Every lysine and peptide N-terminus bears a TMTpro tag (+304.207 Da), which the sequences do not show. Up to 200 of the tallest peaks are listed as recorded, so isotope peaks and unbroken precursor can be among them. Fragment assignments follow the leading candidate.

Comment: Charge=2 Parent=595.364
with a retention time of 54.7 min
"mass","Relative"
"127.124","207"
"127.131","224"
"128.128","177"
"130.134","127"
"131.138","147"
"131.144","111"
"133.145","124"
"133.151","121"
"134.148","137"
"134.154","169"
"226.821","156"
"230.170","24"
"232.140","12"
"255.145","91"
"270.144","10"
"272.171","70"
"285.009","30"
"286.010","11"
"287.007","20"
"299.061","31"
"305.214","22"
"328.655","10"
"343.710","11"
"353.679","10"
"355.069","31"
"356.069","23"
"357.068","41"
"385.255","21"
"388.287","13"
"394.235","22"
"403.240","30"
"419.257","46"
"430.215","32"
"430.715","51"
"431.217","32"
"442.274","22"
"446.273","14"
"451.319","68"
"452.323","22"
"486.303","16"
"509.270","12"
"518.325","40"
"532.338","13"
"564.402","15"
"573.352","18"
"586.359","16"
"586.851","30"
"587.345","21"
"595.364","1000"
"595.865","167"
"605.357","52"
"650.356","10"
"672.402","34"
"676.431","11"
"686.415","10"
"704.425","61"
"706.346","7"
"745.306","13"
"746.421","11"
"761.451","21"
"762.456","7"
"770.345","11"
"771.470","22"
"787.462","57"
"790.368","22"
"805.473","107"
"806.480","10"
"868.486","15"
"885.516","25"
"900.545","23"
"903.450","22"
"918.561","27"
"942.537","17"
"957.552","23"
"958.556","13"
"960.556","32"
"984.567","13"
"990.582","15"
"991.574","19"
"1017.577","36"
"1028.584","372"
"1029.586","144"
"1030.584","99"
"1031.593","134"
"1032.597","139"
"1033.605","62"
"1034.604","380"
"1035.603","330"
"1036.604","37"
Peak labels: y2 +PR (272.171), y3 +I (385.255), y4 +T (486.303), y6 +SV (672.402), y7 +V (771.470), b1 +N (419.257), b2 +V (518.325), b3 +S (605.357), b4 +V (704.425), b5 +T (805.473), b6 +I (918.561), y2-NH3 (255.145), b3-H2O (587.345), b4-H2O (686.415), b5-H2O (787.462), b6-H2O (900.545), a4 (676.431), precursor-H2O++ (586.359), precursor-NH3++ (586.851), precursor++ (595.364), tag ion (305.214), tag reporter (127.124), tag reporter (127.131), tag reporter (128.128), tag reporter (130.134), tag reporter (131.138), tag reporter (131.144), tag reporter (133.145), tag reporter (133.151), tag reporter (134.148), tag reporter (134.154), precursor++ isotope (595.865), b5 isotope (806.480)
Candidate peptides:
* NVSVTIPR - 99%
Modifications: only the fixed ones; Molecular formula: C46[13C]7H93N13[15N]2O15; Explained intensity: 55%; Backbone bonds with an ion: 6 of 7; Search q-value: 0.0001
Another precursor seems to contribute: M[Oxidation]GM[Oxidation]NIINDDITGR, 3+, precursor 595.96. Ions: y2 (232.140), y4 (446.273), b2 (509.270), b4 (770.345), y7 (790.368), y8 (903.450)

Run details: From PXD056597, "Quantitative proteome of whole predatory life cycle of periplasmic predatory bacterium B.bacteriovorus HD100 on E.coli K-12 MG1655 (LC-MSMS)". The analysed material came from Bdellovibrio bacteriovorus HD100. The sample: strain: HD100 and K-12 MG1655; material: cell pellet; genotype: wild type; medium: Ca/HEPES buffer. The proteins were cleaved with trypsin. The instrument in this experiment was Orbitrap Fusion Lumos.